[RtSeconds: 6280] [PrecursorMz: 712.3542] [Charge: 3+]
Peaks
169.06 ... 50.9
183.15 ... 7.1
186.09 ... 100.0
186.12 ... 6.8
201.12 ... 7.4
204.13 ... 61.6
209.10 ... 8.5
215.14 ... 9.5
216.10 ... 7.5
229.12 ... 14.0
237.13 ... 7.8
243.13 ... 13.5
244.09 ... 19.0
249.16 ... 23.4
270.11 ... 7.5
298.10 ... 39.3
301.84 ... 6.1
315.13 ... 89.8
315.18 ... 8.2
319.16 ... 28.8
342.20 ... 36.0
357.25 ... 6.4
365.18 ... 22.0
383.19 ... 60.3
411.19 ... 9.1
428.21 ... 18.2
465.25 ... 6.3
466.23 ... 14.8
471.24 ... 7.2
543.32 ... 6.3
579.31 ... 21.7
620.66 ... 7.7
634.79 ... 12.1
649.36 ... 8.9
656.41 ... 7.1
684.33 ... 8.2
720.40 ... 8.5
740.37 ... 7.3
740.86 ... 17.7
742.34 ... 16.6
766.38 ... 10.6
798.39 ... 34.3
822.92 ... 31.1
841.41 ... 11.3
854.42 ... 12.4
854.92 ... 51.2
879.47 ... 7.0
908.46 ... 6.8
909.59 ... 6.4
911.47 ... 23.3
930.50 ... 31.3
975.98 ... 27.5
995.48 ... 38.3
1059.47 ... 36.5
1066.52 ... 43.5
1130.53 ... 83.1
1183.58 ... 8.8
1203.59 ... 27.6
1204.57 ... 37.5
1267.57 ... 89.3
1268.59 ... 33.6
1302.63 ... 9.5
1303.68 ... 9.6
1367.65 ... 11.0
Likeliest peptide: ANELLDIMHAAM(+15.99)VMLFDGK
Confidence: low, 60%
Other possibilities: ANELLDIMHAAMVM(+15.99)LFDGK [very low, 20%]; ANELLDIM(+15.99)HAAMVMLFDGK [very low, 10%]
Same sequence; the site is what is uncertain.
From protein: Methyltransferase (SMACR_09744, A0A8S8ZB57)
Protein positions: 106-124
Fragment ions under the best match:
* 186.09 = b2
* 315.13 = b3
* 204.13 = y2
* 169.06 = b2-NH3
* 298.10 = b3-NH3
* 342.20 = internal-LLD
* 319.16 = y3
* 579.31 = y5
* 428.21 = b4
* 466.23 = y4
* 854.42 = y15++
* 1302.63 = y12-CH4SO
* 411.19 = b4-NH3
* 740.37 = y13++
* 471.24 = internal-ELLD
* 186.12 = y2-H2O

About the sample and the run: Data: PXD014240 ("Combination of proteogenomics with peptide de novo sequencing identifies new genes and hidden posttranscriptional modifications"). Biological source: Sordaria macrospora. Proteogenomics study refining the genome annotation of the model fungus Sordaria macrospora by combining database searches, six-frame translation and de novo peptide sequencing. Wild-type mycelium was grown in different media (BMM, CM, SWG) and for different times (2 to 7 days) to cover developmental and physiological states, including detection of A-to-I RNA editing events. Sample conditions: strain: R19027 (wild type); genotype: wild type; genome: PRJNA391581; material: mycelium; time: 7 days; medium: BMM liquid medium; method: trypsin digestion, pH 8. Peptides were produced with trypsin as the protease.